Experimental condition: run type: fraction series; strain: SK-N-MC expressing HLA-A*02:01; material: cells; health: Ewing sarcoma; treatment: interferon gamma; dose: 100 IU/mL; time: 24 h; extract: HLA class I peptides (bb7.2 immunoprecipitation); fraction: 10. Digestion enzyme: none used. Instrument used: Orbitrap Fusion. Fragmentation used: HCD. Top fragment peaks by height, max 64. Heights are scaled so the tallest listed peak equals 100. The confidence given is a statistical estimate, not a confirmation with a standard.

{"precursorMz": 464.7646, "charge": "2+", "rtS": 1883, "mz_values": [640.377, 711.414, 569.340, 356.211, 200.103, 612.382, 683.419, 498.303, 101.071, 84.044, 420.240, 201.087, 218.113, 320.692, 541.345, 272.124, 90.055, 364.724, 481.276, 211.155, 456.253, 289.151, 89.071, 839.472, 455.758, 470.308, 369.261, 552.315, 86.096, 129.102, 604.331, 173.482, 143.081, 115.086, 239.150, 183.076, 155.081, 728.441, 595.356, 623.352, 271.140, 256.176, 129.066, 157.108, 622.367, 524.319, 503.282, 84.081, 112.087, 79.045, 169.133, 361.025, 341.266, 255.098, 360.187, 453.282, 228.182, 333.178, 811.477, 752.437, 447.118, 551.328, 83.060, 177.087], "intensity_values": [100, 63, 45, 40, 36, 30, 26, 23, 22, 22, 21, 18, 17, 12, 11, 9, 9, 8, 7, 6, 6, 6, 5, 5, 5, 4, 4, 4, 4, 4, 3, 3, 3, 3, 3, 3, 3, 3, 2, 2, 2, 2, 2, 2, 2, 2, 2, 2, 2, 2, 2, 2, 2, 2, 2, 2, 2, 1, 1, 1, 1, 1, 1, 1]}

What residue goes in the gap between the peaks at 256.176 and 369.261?
Taking the difference yields 113.085, in agreement with leucine or isoleucine (L/I), residue mass 113.084.

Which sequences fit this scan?
  RVLEAAAQA (confidence 99%)

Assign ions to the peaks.
imm E-H2O (84.044), imm L/I (86.096), y1 (90.055), imm Q (101.071), imm R-NH3 (112.087), int. AA-CO (115.086), int. AA (143.081), y2-H2O (200.103), y2-NH3 (201.087), y2 (218.113), a2 (228.182), b2-NH3 (239.150), b2 (256.176), y3-H2O (271.140), y3-NH3 (272.124), y3 (289.151), b6++ (320.692), a3 (341.266), b7++ (356.211), y4 (360.187), b3 (369.261), b8++ (420.240), prec-H2O++ (455.758), prec-NH3++ (456.253), a4 (470.308), b4-NH3 (481.276), b4 (498.303), a5 (541.345), b5-H2O (551.328), b5-NH3 (552.315), b5 (569.340), a6 (612.382), b6-H2O (622.367), b6-NH3 (623.352), b6 (640.377), a7 (683.419), b7 (711.414), a8 (811.477), b8 (839.472)

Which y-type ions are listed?
y1, y2, y3 and y4.

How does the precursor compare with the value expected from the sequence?
The mass error is +0.9 ppm, as the calculated m/z is 464.7642.

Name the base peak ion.
The annotation at m/z 640.377 is b6, which stands for the first 6 residues (RVLEAA), charge 1+.

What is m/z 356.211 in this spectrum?
That peak, m/z 356.211, is b7++: the first 7 residues (RVLEAAA), charge 2+.